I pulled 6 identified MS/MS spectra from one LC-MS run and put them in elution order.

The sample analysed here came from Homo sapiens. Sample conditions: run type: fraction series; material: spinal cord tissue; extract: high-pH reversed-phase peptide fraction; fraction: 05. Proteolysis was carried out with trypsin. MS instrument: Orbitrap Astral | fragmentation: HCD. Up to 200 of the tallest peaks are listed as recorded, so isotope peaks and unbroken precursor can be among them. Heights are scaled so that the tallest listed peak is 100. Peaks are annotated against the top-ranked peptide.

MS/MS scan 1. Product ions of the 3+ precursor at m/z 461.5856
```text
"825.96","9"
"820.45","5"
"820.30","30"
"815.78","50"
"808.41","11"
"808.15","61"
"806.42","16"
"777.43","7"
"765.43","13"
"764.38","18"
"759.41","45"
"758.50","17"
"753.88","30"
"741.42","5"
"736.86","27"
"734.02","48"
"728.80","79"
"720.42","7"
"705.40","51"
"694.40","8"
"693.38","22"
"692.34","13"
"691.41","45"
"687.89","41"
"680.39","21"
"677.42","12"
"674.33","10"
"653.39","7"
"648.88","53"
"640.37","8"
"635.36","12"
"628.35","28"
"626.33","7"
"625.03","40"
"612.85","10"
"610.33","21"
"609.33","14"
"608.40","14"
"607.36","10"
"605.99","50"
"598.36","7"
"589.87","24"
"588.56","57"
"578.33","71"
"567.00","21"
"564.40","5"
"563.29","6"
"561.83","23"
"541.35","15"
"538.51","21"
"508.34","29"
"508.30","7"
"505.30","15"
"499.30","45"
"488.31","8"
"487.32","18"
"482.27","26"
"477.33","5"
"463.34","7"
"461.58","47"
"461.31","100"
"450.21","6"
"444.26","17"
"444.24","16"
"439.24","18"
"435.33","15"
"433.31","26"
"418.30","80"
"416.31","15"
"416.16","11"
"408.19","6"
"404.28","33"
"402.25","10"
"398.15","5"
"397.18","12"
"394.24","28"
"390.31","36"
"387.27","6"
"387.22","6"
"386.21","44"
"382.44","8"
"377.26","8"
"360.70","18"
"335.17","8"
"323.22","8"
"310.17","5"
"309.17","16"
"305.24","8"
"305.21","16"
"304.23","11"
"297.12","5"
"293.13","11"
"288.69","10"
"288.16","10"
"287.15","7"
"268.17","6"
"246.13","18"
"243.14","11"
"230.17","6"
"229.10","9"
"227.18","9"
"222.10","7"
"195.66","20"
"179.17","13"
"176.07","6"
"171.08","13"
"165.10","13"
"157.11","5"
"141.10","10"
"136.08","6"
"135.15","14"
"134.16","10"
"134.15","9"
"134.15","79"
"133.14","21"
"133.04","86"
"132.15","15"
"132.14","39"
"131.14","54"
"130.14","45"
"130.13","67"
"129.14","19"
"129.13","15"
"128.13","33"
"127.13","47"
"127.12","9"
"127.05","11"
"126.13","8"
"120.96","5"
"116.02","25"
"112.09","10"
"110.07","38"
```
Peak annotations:
y3 +M[+15.9949]QR: 450.21
y4 +I: 563.29
y5 +E: 692.34
b1 +[+304.2071]-I: 418.30
b2 +C[+57.0215]: 578.33
b3 +L: 691.41
b4 +E: 820.45
y1-H2O: 157.11
y3-CH4SO: 386.21
y4-CH4SO: 499.30
y5-H2O: 674.33
y6-CH4SO: 741.42
a1: 390.31
parent 3+: 461.58
Imm-R-NH3: 112.09
Imm-C(cam): 133.04
cleaved tag: 305.21
tag reporter: 126.13
tag reporter: 127.12
tag reporter: 127.13
tag reporter: 128.13
tag reporter: 129.13
tag reporter: 129.14
tag reporter: 130.13
tag reporter: 130.14
tag reporter: 131.14
tag reporter: 132.14
tag reporter: 132.15
tag reporter: 133.14
tag reporter: 134.15
tag reporter: 134.15
tag reporter: 134.16
tag reporter: 135.15
y3-CH4SO M+1: 387.22
What it could be:
1) [+304.2071]-IC[+57.0215]LEIM[+15.9949]QR	0.90
Calculated mass: 1381.7382 Da; Intensity explained: 35%

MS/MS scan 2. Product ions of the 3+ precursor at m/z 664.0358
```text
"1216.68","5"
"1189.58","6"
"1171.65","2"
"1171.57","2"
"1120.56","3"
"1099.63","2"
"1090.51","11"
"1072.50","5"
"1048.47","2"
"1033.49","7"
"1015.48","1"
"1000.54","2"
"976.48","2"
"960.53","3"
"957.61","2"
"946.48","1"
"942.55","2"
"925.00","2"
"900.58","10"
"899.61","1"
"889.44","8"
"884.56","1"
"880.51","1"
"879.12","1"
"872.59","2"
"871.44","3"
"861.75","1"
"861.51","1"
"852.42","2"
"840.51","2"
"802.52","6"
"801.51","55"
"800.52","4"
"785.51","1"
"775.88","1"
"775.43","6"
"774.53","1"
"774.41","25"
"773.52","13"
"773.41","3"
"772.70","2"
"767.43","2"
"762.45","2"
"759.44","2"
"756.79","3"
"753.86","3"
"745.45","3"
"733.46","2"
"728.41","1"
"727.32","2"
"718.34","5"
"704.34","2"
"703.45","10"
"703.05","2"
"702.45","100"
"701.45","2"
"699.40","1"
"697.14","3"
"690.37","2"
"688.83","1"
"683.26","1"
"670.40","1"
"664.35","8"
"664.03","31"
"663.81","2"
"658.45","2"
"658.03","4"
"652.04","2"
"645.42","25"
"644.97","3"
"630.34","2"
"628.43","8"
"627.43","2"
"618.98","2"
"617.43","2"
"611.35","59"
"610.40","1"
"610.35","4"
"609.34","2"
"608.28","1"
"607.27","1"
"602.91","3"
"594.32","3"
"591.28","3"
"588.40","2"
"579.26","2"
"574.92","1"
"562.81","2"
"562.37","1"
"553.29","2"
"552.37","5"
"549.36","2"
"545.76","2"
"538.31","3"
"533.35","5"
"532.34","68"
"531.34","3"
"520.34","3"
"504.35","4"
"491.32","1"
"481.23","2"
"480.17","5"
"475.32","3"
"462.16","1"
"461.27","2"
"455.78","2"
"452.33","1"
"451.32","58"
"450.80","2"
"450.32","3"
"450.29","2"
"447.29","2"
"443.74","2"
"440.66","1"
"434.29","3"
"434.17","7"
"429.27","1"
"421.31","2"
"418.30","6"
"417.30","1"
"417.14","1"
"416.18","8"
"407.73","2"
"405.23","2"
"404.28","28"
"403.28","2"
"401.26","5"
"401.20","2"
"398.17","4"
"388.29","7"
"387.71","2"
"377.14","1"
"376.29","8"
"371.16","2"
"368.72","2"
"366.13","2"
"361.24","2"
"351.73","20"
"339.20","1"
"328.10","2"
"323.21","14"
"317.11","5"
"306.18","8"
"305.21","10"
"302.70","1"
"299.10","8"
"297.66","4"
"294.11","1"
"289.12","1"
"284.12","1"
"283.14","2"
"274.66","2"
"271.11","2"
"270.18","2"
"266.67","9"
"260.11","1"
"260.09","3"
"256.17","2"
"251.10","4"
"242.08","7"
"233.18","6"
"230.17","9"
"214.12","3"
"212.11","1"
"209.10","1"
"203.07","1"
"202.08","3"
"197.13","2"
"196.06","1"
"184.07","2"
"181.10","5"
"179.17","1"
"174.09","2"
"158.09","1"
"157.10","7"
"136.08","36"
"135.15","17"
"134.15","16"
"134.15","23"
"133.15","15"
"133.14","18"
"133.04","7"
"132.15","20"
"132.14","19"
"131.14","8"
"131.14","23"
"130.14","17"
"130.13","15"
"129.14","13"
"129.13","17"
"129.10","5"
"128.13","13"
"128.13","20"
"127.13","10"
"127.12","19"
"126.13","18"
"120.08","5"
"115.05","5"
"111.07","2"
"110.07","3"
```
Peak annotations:
y1 +K[+304.2071]: 451.32
y2 +C[+57.0215]: 611.35
y2 2+: 306.18
y3 +Y: 774.41
y3 2+: 387.71
y4 +D: 889.44
y5 +S: 976.48
y6 +G: 1033.49
y7 +G: 1090.51
y7 2+: 545.76
y8 +V: 1189.58
b1 +[+304.2071]-V: 404.28
b2 +Q: 532.34
b3 +I: 645.42
b4 +G: 702.45
b5 +V: 801.51
b6 +V: 900.58
b10: 1216.68
y1-NH3: 434.29
y2-NH3: 594.32
y2-NH3 2+: 297.66
y6-H2O: 1015.48
y7-H2O: 1072.50
y8-H2O: 1171.57
a1: 376.29
a2: 504.35
a3: 617.43
a5: 773.52
a6: 872.59
parent-H2O 3+: 658.03
parent 3+: 664.03
internal GG: 115.05
internal GV-CO: 129.10
internal GV: 157.10
internal GGS-H2O: 184.07
internal GGS: 202.08
internal SD: 203.07
internal VGG: 214.12
internal GSD-H2O: 242.08
internal GSD: 260.09
internal IGV: 270.18
internal GGSD: 317.11
internal SDY: 366.13
Imm-C(cam): 133.04
Imm-Y: 136.08
cleaved tag: 305.21
tag reporter: 126.13
tag reporter: 127.12
tag reporter: 127.13
tag reporter: 128.13
tag reporter: 128.13
tag reporter: 129.13
tag reporter: 129.14
tag reporter: 130.13
tag reporter: 130.14
tag reporter: 131.14
tag reporter: 131.14
tag reporter: 132.14
tag reporter: 132.15
tag reporter: 133.14
tag reporter: 133.15
tag reporter: 134.15
tag reporter: 134.15
tag reporter: 135.15
y1 M+1: 452.33
b2 M+1: 533.35
b4 M+1: 703.45
b5 M+1: 802.52
What it could be:
1) [+304.2071]-VQIGVVGGSDYC[+57.0215]K[+304.2071]	0.99
Calculated mass: 1989.0850 Da; Intensity explained: 73%

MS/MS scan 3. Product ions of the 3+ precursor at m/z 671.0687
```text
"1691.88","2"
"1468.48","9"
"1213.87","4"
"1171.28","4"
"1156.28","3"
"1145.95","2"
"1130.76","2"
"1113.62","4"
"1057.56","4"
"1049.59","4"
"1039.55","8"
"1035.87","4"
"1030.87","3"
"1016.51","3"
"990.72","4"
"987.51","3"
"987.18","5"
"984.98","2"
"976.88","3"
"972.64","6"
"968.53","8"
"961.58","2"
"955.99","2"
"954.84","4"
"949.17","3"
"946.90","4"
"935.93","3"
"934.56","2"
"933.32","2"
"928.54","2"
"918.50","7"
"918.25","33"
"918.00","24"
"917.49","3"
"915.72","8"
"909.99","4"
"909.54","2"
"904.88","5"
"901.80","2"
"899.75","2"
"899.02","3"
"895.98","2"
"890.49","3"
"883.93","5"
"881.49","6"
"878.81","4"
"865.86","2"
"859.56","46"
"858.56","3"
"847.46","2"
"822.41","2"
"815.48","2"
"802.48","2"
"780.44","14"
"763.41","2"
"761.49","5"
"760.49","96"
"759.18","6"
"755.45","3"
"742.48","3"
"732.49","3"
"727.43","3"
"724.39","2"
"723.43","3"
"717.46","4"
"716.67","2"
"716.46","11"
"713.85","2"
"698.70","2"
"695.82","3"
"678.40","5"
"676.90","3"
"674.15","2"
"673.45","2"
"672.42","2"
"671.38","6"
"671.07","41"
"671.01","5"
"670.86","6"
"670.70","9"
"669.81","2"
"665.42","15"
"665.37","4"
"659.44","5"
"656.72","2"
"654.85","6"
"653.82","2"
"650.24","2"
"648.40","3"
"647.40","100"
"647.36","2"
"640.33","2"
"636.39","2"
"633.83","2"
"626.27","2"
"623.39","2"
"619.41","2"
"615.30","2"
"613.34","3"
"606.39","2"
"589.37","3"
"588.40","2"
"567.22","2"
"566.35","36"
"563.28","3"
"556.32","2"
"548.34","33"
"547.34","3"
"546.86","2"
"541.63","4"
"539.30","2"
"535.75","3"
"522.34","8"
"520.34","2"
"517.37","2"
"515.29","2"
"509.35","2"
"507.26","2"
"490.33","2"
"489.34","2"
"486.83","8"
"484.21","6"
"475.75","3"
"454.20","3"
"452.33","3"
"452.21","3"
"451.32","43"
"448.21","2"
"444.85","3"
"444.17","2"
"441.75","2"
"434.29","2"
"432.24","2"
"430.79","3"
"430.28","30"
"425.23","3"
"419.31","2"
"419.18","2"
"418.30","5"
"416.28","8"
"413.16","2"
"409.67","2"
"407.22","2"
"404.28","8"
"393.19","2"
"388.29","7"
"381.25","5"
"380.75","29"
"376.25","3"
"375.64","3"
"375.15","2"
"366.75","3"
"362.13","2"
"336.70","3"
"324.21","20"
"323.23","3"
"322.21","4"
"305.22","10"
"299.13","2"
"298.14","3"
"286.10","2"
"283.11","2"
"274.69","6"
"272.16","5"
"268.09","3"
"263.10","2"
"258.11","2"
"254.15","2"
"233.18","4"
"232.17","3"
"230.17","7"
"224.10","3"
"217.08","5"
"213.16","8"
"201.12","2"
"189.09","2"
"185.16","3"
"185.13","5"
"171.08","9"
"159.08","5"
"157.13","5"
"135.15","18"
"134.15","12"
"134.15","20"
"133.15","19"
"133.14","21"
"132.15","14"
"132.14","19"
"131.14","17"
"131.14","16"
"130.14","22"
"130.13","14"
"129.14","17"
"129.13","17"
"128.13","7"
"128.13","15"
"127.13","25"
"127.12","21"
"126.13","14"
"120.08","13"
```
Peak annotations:
y1 +K[+304.2071]: 451.32
y2 +D: 566.35
y3 +V: 665.42
y4 +D: 780.44
y5 +T: 881.49
y6 +S: 968.53
y7 +A: 1039.55
b1 +[+304.2071]-A: 376.25
b3 +TA: 548.34
b4 +V: 647.40
b5 +L: 760.49
b6 +V: 859.56
b7 +I: 972.64
y1-NH3: 434.29
y3-H2O 2+: 324.21
y4-NH3: 763.41
y5-H2O 2+: 432.24
y6-H2O 2+: 475.75
y11-H2O 2+: 723.43
b5-H2O: 742.48
a3: 520.34
a4: 619.41
a5: 732.49
parent 3+: 671.07
internal IA-CO: 157.13
internal ST-H2O: 171.08
internal IA: 185.13
internal VL-CO: 185.16
internal ST: 189.09
internal VL: 213.16
internal TD: 217.08
internal TAV-H2O: 254.15
internal TAV: 272.16
internal ASTD: 375.15
cleaved tag: 305.22
tag reporter: 126.13
tag reporter: 127.12
tag reporter: 127.13
tag reporter: 128.13
tag reporter: 128.13
tag reporter: 129.13
tag reporter: 129.14
tag reporter: 130.13
tag reporter: 130.14
tag reporter: 131.14
tag reporter: 131.14
tag reporter: 132.14
tag reporter: 132.15
tag reporter: 133.14
tag reporter: 133.15
tag reporter: 134.15
tag reporter: 134.15
tag reporter: 135.15
y1 M+1: 452.33
b4 M+1: 648.40
b5 M+1: 761.49
What it could be:
1) [+304.2071]-ATAVLVIASTDVDK[+304.2071]	0.99
Calculated mass: 2010.1858 Da; Intensity explained: 60%

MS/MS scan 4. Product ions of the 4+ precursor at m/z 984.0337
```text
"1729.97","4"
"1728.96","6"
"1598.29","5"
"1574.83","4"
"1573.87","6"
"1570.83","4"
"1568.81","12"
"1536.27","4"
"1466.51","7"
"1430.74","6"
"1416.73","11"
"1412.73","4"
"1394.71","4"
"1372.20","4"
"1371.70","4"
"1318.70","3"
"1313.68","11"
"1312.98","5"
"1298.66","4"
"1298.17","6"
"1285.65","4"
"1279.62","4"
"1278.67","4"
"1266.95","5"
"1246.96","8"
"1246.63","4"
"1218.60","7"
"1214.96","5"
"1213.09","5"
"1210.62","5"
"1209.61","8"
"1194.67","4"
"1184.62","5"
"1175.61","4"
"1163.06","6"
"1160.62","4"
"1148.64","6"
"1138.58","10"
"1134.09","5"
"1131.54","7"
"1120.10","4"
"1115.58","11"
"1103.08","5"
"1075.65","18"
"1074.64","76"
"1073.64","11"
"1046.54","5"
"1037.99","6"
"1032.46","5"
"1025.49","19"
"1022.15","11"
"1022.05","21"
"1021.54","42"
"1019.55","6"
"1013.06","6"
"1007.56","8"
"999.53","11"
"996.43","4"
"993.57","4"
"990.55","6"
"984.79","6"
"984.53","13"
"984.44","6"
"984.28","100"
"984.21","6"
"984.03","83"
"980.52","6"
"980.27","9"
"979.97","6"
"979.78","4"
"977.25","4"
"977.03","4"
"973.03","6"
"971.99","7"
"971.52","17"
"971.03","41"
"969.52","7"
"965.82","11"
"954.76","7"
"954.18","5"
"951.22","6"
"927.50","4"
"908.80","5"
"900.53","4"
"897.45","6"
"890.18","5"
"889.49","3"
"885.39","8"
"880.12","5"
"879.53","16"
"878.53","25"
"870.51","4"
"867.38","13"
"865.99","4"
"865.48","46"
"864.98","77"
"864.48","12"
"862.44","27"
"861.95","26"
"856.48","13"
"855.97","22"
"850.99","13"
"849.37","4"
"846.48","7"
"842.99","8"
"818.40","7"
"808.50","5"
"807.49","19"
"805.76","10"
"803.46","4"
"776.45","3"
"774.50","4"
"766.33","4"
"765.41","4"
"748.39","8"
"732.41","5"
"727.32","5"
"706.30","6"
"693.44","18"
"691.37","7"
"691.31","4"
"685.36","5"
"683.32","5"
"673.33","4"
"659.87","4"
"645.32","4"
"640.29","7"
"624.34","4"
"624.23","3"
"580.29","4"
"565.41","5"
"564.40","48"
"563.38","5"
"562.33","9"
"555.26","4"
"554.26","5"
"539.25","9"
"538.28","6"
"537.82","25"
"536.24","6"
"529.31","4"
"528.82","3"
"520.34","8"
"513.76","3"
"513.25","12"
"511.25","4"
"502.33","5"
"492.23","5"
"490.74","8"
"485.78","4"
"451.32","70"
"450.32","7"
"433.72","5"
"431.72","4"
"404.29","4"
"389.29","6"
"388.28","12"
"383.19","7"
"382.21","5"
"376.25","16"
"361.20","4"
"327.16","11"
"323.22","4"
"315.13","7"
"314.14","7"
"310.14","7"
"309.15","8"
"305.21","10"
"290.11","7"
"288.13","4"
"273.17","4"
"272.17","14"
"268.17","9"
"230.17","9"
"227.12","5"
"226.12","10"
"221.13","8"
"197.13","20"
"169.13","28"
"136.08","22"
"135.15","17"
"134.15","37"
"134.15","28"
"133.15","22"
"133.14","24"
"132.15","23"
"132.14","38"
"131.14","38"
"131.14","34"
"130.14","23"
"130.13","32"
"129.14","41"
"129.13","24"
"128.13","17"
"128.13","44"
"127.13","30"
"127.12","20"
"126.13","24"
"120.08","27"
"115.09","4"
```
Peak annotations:
y1 +K[+304.2071]: 451.32
y2 +L: 564.40
y3 +E: 693.44
y4 +N: 807.49
y5 +A: 878.53
y7 +PV: 1074.64
y7 2+: 537.82
y18 2+: 1103.08
b1 +[+304.2071]-A: 376.25
b2 +W: 562.33
b3 +E: 691.37
b4 +G: 748.39
b6 +NY: 1025.49
b7 +L: 1138.58
b8 +A: 1209.61
b10 +SK[+304.2071]: 1728.96
b10 2+: 864.98
b12 2+ +PD: 971.03
b13 2+ +T: 1021.54
b15 2+ +PQ: 1134.09
b16 2+ +T: 1184.62
y7-H2O 2+: 528.82
y7-NH3 2+: 529.31
y14-NH3 2+: 889.49
b9-H2O: 1278.67
b9-NH3: 1279.62
b10-H2O 2+: 855.97
b16-H2O 2+: 1175.61
b19-H2O 2+: 1298.17
b20-H2O 2+: 1371.70
parent-NH3 4+: 979.78
parent 4+: 984.03
internal VP-CO: 169.13
internal VP: 197.13
internal PQ: 226.12
internal PVA: 268.17
internal TPQ-H2O: 309.15
internal PDT: 314.14
internal ANE: 315.13
internal TPQ: 327.16
internal PVAN: 382.21
internal SK[+304.2071]-H2O: 502.33
internal PVANE: 511.25
internal SK[+304.2071]: 520.34
internal PVANEL: 624.34
internal PDTPQT: 640.29
internal SK[+304.2071]PD: 732.41
Imm-F: 120.08
Imm-Y: 136.08
cleaved tag: 305.21
tag reporter: 126.13
tag reporter: 127.12
tag reporter: 127.13
tag reporter: 128.13
tag reporter: 128.13
tag reporter: 129.13
tag reporter: 129.14
tag reporter: 130.13
tag reporter: 130.14
tag reporter: 131.14
tag reporter: 131.14
tag reporter: 132.14
tag reporter: 132.15
tag reporter: 133.14
tag reporter: 133.15
tag reporter: 134.15
tag reporter: 134.15
tag reporter: 135.15
y2 M+1: 565.41
y4 M+1: 808.50
b10-H2O 2+ M+1: 856.48
b10 2+ M+1: 865.48
y5 M+1: 879.53
parent 4+ M+1: 984.28
parent 4+ M+2: 984.53
parent 4+ M+3: 984.79
b13 2+ M+1: 1022.05
y7 M+1: 1075.65
b8 M+1: 1210.62
b19-H2O 2+ M+1: 1298.66
b20-H2O 2+ M+1: 1372.20
b10 M+1: 1729.97
What it could be:
1) [+304.2071]-AWEGNYLASK[+304.2071]PDTPQTSGTFVPVANELK[+304.2071]	0.99
Calculated mass: 3932.1142 Da; Intensity explained: 68%

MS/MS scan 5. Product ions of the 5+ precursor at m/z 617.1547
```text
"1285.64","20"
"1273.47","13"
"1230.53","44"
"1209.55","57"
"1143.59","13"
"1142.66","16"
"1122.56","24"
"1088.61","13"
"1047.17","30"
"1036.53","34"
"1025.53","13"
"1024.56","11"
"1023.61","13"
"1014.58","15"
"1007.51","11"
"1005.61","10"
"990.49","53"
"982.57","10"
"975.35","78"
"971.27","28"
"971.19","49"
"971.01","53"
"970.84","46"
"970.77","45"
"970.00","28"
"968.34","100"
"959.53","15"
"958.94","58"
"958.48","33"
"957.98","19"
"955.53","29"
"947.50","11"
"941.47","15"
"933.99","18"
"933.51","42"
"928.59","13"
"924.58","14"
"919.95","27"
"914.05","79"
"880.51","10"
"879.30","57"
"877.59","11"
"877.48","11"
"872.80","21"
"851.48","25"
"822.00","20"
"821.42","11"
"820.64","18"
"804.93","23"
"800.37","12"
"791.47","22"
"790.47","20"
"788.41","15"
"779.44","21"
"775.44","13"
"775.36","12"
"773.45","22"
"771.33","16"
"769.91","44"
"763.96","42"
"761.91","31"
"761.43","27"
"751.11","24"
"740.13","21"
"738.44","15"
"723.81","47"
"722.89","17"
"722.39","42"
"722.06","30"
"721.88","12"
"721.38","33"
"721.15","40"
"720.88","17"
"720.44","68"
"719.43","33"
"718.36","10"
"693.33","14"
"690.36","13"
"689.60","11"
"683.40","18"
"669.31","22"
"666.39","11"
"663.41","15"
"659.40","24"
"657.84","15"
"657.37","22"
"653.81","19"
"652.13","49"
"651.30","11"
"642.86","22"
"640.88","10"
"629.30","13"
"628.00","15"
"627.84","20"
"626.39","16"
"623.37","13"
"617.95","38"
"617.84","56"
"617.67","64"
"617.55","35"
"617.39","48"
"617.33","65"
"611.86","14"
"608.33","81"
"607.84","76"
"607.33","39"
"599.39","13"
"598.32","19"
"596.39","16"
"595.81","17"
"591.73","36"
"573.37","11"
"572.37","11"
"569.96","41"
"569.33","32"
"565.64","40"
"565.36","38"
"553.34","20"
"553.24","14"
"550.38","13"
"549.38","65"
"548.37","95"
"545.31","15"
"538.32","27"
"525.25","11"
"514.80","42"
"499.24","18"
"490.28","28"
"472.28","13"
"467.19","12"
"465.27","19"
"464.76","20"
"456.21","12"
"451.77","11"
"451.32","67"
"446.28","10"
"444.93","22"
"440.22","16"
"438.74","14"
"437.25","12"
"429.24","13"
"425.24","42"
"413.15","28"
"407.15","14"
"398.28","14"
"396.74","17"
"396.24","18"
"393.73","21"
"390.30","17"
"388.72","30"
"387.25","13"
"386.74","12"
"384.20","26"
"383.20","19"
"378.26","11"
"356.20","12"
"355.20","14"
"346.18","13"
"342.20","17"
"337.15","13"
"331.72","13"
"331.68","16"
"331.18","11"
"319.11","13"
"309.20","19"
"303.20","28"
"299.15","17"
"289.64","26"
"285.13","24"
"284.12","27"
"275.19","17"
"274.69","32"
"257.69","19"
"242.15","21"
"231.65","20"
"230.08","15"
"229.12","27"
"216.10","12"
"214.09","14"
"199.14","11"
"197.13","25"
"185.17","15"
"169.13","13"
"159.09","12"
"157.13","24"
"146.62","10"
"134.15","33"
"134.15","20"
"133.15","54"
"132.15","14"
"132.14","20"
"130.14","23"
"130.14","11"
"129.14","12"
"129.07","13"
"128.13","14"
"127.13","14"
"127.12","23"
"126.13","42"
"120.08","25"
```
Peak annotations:
y2 +PK[+304.2071]: 548.37
y2 2+: 274.69
y4 +QN: 790.47
y9 2+: 666.39
b2 +[+304.2071]-LF: 565.36
b5 2+ +PHE: 464.76
b8 2+ +VAD: 607.33
b10 2+ +VE: 721.38
b11 2+ +P: 769.91
y4-NH3: 773.45
y11-NH3 2+: 763.96
b8-H2O 2+: 598.32
a1: 390.30
Imm-F: 120.08
tag reporter: 126.13
tag reporter: 127.12
tag reporter: 127.13
tag reporter: 128.13
tag reporter: 129.14
tag reporter: 130.14
tag reporter: 130.14
tag reporter: 132.14
tag reporter: 132.15
tag reporter: 133.15
tag reporter: 134.15
tag reporter: 134.15
y2 2+ M+1: 275.19
b5 2+ M+1: 465.27
b10 2+ M+1: 721.88
What it could be:
1) [+304.2071]-LFPHEVADVEPVLDLVTIQNPK[+304.2071]	0.90
Calculated mass: 3080.7407 Da; Intensity explained: 16%

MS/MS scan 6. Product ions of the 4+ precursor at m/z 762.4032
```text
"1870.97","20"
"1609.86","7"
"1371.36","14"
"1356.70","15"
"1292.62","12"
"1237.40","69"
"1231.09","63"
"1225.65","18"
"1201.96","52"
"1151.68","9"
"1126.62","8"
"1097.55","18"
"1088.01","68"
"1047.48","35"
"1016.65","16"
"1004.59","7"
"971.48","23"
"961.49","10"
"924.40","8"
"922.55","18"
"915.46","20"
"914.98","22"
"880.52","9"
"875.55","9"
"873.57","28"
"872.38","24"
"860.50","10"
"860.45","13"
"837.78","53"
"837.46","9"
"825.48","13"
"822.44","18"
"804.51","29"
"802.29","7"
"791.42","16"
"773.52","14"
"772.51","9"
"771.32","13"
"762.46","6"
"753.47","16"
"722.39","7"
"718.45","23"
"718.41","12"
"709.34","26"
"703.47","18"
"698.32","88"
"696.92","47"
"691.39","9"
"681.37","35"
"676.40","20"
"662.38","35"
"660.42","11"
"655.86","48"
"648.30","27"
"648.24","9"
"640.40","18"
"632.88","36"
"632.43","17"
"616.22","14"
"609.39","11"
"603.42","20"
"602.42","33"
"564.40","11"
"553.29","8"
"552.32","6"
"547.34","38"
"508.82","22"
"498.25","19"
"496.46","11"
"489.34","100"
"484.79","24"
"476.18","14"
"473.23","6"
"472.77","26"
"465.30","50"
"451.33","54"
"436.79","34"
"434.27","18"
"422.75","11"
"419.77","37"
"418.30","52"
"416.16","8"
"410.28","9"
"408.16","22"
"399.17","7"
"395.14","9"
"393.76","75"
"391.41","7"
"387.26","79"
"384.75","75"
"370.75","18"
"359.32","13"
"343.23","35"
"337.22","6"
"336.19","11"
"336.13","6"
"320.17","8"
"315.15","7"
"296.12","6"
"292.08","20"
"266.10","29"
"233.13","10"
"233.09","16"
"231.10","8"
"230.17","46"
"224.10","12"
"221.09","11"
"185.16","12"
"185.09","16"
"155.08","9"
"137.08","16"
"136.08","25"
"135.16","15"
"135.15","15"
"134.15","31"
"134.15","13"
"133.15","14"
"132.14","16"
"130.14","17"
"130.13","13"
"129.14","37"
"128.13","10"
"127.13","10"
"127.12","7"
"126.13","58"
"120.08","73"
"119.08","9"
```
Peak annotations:
y1 +K[+304.2071]: 451.33
y3 +DD: 681.37
y5 +GV: 837.46
y17 2+: 1088.01
b1 +[+304.2071]-L: 418.30
b2 +E: 547.34
b3 +L: 660.42
b4 +L: 773.52
b7 +VGS: 1016.65
y8-NH3: 1225.65
a3: 632.43
Imm-Y: 136.08
tag reporter: 126.13
tag reporter: 127.12
tag reporter: 127.13
tag reporter: 128.13
tag reporter: 129.14
tag reporter: 130.13
tag reporter: 130.14
tag reporter: 132.14
tag reporter: 133.15
tag reporter: 134.15
tag reporter: 134.15
tag reporter: 135.15
tag reporter: 135.16
What it could be:
1) [+304.2071]-LELLVGSPASC[+57.0215]MELELYGVDDK[+304.2071]	0.90
Calculated mass: 3045.5900 Da; Intensity explained: 21%